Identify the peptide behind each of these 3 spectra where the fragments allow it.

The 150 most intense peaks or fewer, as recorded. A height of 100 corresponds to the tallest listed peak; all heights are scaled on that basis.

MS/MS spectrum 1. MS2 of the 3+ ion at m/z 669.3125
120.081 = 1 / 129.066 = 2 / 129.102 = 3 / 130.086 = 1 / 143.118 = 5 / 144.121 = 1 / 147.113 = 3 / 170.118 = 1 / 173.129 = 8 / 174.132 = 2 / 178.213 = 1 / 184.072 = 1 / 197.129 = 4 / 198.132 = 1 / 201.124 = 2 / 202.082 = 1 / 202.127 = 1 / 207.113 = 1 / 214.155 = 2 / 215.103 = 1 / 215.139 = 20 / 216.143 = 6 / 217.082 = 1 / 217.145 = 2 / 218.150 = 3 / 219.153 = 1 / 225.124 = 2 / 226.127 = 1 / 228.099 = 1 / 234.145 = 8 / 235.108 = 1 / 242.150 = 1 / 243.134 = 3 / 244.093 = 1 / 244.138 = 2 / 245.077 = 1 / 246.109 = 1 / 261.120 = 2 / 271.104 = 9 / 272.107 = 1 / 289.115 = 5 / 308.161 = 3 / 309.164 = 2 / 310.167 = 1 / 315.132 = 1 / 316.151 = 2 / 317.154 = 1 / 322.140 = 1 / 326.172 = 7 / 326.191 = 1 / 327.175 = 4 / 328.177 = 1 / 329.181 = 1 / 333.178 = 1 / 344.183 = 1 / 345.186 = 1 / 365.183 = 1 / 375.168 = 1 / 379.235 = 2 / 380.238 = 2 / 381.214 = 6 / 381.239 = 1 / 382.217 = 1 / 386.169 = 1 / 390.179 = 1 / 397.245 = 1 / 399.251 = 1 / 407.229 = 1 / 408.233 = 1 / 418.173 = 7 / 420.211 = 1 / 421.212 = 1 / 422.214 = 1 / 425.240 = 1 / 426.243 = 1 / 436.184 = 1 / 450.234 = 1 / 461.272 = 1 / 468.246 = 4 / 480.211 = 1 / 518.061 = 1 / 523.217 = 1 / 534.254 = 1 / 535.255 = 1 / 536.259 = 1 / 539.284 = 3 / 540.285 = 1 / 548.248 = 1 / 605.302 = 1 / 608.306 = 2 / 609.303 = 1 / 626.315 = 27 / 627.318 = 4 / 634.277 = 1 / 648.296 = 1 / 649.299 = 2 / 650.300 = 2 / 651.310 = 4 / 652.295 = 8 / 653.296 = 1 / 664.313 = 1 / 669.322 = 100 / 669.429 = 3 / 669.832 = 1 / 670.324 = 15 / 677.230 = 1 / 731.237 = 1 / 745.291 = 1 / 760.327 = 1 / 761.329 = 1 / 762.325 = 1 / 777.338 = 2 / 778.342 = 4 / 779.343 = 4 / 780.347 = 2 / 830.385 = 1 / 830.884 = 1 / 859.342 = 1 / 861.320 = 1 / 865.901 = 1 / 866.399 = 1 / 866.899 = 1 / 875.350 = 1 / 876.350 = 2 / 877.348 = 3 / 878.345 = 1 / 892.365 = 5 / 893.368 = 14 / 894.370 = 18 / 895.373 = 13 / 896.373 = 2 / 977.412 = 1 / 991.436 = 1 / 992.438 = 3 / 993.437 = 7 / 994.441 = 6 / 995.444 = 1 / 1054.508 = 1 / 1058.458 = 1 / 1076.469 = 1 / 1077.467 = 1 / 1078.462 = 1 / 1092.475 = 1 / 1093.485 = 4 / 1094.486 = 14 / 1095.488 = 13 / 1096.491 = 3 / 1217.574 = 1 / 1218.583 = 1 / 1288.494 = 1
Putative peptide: no peptide assigned

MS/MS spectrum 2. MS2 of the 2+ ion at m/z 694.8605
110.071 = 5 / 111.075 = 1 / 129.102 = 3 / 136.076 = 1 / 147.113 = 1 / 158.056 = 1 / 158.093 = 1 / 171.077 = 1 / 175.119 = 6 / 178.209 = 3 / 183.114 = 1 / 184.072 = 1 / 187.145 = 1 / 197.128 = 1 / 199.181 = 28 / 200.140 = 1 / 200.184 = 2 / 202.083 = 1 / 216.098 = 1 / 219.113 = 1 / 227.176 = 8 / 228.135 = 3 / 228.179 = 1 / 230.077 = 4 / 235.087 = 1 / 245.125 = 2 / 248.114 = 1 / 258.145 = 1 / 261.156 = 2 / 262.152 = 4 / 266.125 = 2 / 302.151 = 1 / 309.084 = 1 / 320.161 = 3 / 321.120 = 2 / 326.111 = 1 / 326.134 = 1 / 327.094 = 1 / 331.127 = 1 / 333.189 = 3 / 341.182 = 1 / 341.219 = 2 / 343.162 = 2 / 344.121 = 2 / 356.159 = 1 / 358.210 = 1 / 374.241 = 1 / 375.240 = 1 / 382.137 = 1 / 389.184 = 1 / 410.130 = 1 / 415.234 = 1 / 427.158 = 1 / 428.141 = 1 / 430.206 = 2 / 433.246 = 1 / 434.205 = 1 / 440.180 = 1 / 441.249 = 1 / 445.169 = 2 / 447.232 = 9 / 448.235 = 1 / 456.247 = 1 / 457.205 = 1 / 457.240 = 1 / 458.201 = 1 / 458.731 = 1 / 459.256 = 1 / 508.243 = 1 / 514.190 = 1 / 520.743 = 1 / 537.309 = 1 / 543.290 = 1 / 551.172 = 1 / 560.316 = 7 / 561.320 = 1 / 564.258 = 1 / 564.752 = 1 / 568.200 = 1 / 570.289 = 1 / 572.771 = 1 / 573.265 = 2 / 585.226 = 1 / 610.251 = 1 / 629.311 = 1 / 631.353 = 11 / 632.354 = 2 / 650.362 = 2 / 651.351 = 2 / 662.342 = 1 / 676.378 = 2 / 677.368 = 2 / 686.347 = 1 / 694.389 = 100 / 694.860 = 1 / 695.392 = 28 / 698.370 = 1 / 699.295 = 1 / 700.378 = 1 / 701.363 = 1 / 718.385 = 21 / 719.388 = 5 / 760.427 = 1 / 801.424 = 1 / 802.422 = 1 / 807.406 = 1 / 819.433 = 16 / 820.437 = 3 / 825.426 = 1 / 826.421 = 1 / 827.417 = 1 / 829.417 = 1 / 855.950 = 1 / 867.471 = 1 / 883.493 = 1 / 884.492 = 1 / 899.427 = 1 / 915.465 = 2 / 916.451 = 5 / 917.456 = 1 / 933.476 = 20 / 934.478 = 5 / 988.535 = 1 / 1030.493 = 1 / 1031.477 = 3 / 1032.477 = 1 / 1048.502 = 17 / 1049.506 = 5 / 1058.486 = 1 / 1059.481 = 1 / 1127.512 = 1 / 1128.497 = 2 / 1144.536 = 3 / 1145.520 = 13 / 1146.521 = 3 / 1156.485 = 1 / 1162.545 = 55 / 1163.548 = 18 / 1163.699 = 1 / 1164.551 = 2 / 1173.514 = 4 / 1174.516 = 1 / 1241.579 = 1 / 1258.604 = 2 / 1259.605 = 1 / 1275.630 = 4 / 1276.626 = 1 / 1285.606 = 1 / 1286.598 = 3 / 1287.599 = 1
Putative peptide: unknown

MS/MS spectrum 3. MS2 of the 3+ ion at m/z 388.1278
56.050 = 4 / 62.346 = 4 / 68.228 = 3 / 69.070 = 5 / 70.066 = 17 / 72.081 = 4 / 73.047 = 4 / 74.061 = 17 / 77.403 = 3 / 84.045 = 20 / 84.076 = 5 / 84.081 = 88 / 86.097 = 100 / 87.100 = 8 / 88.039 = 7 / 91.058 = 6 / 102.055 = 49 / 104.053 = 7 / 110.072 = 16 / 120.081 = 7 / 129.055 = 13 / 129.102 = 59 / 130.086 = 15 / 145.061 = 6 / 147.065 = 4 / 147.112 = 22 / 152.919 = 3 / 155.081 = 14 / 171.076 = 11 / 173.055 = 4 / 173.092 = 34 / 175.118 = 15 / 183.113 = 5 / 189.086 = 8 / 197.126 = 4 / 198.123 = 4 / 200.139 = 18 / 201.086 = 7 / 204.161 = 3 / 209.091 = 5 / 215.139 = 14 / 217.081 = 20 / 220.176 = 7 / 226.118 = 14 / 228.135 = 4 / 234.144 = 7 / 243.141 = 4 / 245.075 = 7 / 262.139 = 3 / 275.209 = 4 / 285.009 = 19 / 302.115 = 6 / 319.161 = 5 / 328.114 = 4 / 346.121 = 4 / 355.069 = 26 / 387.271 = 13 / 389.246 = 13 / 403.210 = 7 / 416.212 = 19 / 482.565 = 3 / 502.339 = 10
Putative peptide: no peptide assigned

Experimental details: The origin of the sample is Borreliella burgdorferi.